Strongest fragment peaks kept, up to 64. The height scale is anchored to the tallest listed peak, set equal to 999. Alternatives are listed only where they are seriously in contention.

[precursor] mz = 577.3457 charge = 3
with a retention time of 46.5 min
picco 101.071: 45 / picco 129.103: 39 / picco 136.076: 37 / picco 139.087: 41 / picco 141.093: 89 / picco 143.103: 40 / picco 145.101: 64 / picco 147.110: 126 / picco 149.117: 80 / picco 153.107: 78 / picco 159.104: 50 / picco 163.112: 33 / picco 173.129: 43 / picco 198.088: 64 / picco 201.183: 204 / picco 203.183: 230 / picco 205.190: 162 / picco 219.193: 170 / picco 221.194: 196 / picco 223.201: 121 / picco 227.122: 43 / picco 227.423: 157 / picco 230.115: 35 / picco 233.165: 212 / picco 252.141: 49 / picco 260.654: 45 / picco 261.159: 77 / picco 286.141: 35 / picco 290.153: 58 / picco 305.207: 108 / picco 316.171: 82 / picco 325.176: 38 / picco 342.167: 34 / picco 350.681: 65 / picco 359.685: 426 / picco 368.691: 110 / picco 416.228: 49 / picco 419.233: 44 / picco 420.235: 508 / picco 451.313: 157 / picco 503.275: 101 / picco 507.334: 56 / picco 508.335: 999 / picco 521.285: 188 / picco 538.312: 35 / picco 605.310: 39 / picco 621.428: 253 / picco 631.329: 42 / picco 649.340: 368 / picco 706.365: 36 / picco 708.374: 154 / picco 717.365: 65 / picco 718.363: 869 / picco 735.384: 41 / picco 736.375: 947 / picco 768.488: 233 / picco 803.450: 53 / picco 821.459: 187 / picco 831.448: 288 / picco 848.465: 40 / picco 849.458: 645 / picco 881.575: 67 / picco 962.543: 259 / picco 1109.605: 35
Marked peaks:
101.07 immonium Q
233.17 IF-CO internal
261.16 IF internal
420.24 b1
451.31 y1
503.28 b2-H2O
508.34 y2
521.29 b2
621.43 y3
631.33 b3-H2O
649.34 b3
708.37 a4
718.36 b4-H2O
736.38 b4
768.49 y4
821.46 a5
831.45 b5-H2O
849.46 b5
881.58 y5
962.54 b6
1109.61 b7
First choice: [iTRAQ8plex]-DTQSIIFLGK[iTRAQ8plex] [firm]
Mods: an iTRAQ 8-plex tag on the N-terminus and an iTRAQ 8-plex tag on K10 | Precursor error: -4.8 ppm | Cleavages seen: 9 of 9 | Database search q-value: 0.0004 | Measured neutral mass: 1729.015 Da

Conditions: This one is from Capra hircus. Conditions of this sample: strain: Anhui white goat; material: ovary; itraq mix: prepubertal and pubertal ovaries. Peptides were generated by digestion with trypsin. Note that the instrument was Q Exactive HF.